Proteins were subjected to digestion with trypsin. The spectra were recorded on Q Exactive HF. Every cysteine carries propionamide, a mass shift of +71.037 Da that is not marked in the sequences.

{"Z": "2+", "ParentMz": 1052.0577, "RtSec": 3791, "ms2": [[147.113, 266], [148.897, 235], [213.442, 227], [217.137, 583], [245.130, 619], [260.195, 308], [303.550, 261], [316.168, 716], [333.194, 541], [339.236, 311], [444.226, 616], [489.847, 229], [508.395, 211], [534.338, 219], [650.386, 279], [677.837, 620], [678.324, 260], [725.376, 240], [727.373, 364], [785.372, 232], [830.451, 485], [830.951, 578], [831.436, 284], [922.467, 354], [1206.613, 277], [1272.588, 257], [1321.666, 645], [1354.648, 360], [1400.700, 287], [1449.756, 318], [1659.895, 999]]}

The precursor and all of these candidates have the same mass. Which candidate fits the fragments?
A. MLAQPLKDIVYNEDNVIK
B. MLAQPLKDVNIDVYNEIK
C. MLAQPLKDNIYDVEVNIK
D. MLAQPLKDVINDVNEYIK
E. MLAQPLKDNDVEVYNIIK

Final answer: E, MLAQPLKDNDVEVYNIIK.

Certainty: almost certain, 99%
Fragment matches:
mz,ion
147.113,y1
217.137,a2
245.130,b2
260.195,y2
316.168,b3
339.236,int PLK
444.226,b4
650.386,y5
677.837,b12++
725.376,y12++
727.373,b13++
830.451,y14++
830.951,y14++ M+1
922.467,b16++
1321.666,y11
1354.648,b12
1449.756,y12
1659.895,y14